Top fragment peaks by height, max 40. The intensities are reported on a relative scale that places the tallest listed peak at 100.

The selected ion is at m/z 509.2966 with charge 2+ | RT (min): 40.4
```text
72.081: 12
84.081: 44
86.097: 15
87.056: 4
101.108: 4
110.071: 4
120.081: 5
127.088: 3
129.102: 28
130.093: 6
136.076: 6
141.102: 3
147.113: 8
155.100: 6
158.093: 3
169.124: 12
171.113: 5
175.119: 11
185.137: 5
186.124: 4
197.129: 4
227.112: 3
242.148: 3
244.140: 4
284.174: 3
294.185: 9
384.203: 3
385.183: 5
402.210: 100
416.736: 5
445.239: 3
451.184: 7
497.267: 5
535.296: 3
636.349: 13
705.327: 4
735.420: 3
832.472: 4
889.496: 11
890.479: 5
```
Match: KGPVTNFVR
Reliability: 99%
Mods: none; Formula: C46H76N14O12; Monoisotopic mass: 1016.5767 Da; Mass error: +1.9 ppm; Matched intensity: 34%; Backbone bonds with an ion: 6 of 8; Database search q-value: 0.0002; From protein: Phosphate transport system permease protein PstA (SP_1398, A0A0H2UQJ8); Location: 93-101; Protein's organism: Streptococcus pneumoniae; Precursor neutral mass: 1016.579 Da
What each peak is: y1 175.12 | y4 535.30 | y5 636.35 | y6 735.42 | y7 832.47 | y7^2 416.74 | y8 889.50 | b2 186.12 | b5^2 242.15 | y1-NH3 158.09 | a1 101.11 | V immonium 72.08 | K-NH3 immonium 84.08 | N immonium 87.06 | F immonium 120.08

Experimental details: Taxon: Streptococcus pneumoniae TIGR4. Experimental condition: strain: TIGR4; material: purified 70S ribosome; extract: in-gel trypsin digest, three gel slices. Peptides were generated by digestion with trypsin. Data acquired on Q Exactive HF.